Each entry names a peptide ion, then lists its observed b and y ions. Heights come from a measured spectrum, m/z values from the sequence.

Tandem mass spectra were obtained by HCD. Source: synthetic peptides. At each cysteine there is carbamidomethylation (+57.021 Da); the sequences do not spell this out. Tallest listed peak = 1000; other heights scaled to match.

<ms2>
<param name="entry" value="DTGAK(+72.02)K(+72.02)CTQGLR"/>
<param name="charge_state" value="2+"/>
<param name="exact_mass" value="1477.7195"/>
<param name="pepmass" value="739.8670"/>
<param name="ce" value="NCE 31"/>
<masses>175.1190 217.0819 274.1034 288.2030 345.1405 345.2245 467.7424 473.2831 545.2566 567.8004 574.3307 631.8297 652.8112 734.3614 745.3727 905.4033 1006.4510 1134.5095 1191.5310 1262.6521</masses>
<heights>873 231 674 130 442 1000 5 362 451 36 784 40 11 19 192 15 4 13 13 139</heights>
<ion>"y(1)" "b(2)" "b(3)" "y(2)" "b(4)" "y(3)" "y(7)++" "y(4)" "b(5)" "y(8)++" "y(5)" "y(10)++" "b(11)++" "y(6)" "b(6)" "b(7)" "b(8)" "b(9)" "b(10)" "y(10)"</ion>
</ms2>

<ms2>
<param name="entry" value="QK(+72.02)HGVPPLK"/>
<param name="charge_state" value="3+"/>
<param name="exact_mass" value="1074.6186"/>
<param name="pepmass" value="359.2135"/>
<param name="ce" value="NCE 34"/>
<masses>147.1128 227.6548 233.6241 260.1969 262.1348 311.6690 329.1819 357.2496 360.1954 454.3024 466.2408 523.2623 622.3307 719.3835</masses>
<heights>655 102 66 131 1000 16 14 338 19 336 30 48 84 10</heights>
<ion>"y(1)" "y(4)++" "b(3)++" "y(2)" "b(4)++" "b(5)++" "b(2)" "y(3)" "b(6)++" "y(4)" "b(3)" "b(4)" "b(5)" "b(6)"</ion>
</ms2>

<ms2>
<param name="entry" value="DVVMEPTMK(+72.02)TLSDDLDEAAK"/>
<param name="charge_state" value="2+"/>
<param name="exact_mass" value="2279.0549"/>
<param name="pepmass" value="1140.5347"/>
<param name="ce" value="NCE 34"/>
<masses>147.1128 215.1026 218.1499 289.1870 314.1711 418.2296 445.2115 533.2566 646.3406 761.3676 853.9113 876.3945 963.4266 1076.5106 1177.5583 1377.6744 1508.7148 1609.7626 1706.8153</masses>
<heights>103 788 89 109 1000 142 106 113 126 158 73 133 324 205 449 210 112 55 395</heights>
<ion>"y(1)" "b(2)" "y(2)" "y(3)" "b(3)" "y(4)" "b(4)" "y(5)" "y(6)" "y(7)" "y(15)++" "y(8)" "y(9)" "y(10)" "y(11)" "y(12)" "y(13)" "y(14)" "y(15)"</ion>
</ms2>

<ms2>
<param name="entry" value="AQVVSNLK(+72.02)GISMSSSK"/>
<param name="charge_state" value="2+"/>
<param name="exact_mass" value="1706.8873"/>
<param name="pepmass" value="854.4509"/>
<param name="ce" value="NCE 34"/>
<masses>147.1128 200.1030 234.1448 299.1714 321.1768 398.2398 408.2089 485.2718 539.2494 626.2814 705.3689 712.3988 739.3655 796.3869 996.5031 1109.5870 1223.6300 1310.6620 1409.7305 1508.7988</masses>
<heights>139 1000 57 544 60 69 178 45 90 413 11 36 82 520 362 138 132 435 227 85</heights>
<ion>"y(1)" "b(2)" "y(2)" "b(3)" "y(3)" "b(4)" "y(4)" "b(5)" "y(5)" "y(6)" "y(13)++" "b(7)" "y(7)" "y(8)" "y(9)" "y(10)" "y(11)" "y(12)" "y(13)" "y(14)"</ion>
</ms2>

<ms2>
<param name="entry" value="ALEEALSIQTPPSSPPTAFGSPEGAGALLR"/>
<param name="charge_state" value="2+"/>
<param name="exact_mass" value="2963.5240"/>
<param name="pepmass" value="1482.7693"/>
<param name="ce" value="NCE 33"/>
<masses>175.1190 443.2137 514.2507 627.3348 657.4042 714.3668 883.4996 954.9943 955.5095 1027.5531 1540.8118 1908.9814</masses>
<heights>780 437 407 392 426 418 420 773 1000 441 910 818</heights>
<ion>"y(1)" "b(4)" "b(5)" "b(6)" "y(7)" "b(7)" "y(9)" "y(20)++" "b(9)" "y(11)" "y(16)" "y(20)"</ion>
</ms2>